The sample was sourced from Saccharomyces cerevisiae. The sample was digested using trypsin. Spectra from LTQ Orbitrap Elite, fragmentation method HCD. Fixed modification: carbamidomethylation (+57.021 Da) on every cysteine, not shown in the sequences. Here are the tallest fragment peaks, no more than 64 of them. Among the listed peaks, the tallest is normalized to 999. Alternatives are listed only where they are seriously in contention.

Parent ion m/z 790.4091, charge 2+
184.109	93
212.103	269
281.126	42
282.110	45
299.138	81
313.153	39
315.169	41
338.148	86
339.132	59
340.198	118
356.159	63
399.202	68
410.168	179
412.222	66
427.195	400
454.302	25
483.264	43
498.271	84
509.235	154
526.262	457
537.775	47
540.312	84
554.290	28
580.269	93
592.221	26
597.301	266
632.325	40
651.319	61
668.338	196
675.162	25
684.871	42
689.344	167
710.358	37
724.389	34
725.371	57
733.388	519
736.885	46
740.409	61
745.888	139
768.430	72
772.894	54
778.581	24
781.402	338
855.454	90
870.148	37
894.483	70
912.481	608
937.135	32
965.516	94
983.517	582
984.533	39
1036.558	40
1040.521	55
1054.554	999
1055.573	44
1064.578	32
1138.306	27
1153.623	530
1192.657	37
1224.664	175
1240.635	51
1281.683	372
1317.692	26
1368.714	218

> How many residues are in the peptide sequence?
16 residues.

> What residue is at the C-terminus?
A (alanine).

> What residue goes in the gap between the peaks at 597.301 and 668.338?
The two peaks differ by 71.037; this matches alanine (A), residue mass 71.037.

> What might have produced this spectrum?
NPSGAVAAGSK[Succinyl]SLHLA
Est. probability: 0.90
Not ruled out: none close

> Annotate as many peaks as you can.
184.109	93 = a2
212.103	269 = b2
281.126	42 = b3-H2O
282.110	45 = b3-NH3
299.138	81 = b3
313.153	39 = int. PSGA
315.169	41 = int. SGAV
338.148	86 = b4-H2O
339.132	59 = b4-NH3
340.198	118 = y3
356.159	63 = b4
399.202	68 = a5
410.168	179 = b5-NH3
412.222	66 = int. PSGAV
427.195	400 = b5
454.302	25 = ?
483.264	43 = y9-H2O^2
498.271	84 = a6
509.235	154 = b6-NH3
526.262	457 = b6
537.775	47 = ?
540.312	84 = y5
554.290	28 = ?
580.269	93 = b7-NH3
592.221	26 = ?
597.301	266 = b7
632.325	40 = ?
651.319	61 = b8-NH3
668.338	196 = b8
675.162	25 = ?
684.871	42 = y14^2
689.344	167 = b14^2
710.358	37 = ?
724.389	34 = y15-H2O^2
725.371	57 = ?
733.388	519 = y15^2
736.885	46 = b15-H2O^2
740.409	61 = ?
745.888	139 = b15^2
768.430	72 = y6
772.894	54 = ?
778.581	24 = ?
781.402	338 = precursor-H2O^2
855.454	90 = y7
870.148	37 = ?
894.483	70 = y8-H2O
912.481	608 = y8
937.135	32 = ?
965.516	94 = y9-H2O
983.517	582 = y9
984.533	39 = ?
1036.558	40 = y10-H2O
1040.521	55 = ?
1054.554	999 = y10
1055.573	44 = ?
1064.578	32 = ?
1138.306	27 = ?
1153.623	530 = y11
1192.657	37 = ?
1224.664	175 = y12
1240.635	51 = b13
1281.683	372 = y13
1317.692	26 = ?
1368.714	218 = y14